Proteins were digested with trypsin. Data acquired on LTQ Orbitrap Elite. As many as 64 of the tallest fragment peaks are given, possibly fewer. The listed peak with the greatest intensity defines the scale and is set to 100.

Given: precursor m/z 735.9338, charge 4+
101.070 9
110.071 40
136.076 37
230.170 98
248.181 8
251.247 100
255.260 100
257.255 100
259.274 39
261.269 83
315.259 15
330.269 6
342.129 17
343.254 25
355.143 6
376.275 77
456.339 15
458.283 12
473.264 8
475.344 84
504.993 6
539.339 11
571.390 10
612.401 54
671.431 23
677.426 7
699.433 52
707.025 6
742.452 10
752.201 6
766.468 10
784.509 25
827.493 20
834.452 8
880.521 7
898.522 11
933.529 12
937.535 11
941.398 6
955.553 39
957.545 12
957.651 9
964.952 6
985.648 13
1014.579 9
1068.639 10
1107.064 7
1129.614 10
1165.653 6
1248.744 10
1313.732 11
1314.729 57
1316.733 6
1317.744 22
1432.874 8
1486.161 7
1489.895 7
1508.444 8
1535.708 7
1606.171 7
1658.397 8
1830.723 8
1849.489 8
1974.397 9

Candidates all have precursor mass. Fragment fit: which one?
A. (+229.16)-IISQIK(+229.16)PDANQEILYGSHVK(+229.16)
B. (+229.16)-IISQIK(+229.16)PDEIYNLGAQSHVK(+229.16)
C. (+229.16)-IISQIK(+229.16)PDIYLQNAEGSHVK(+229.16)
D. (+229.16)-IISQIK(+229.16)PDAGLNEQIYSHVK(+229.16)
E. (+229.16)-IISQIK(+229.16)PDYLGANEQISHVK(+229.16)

Answer: B, (+229.16)-IISQIK(+229.16)PDEIYNLGAQSHVK(+229.16). Matched b and y ions per candidate: 11 for A, 14 for B, 10 for C, 10 for D and 10 for E.

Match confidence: firm, 99%
Fragment annotation: imm(Q) 101.070, imm(H) 110.071, imm(Y) 136.076, tag ion 230.170, a1 315.259, int PDE 342.129, b1 343.254, y1 376.275, b2 456.339, y2 475.344, b6(2+) 571.390, y3 612.401, b4 671.431, b8(2+) 677.426, y4 699.433, b5 784.509, y5 827.493, y6-H2O 880.521, y6 898.522, y7-H2O 937.535, y7 955.553, y8 1068.639, y9-NH3 1165.653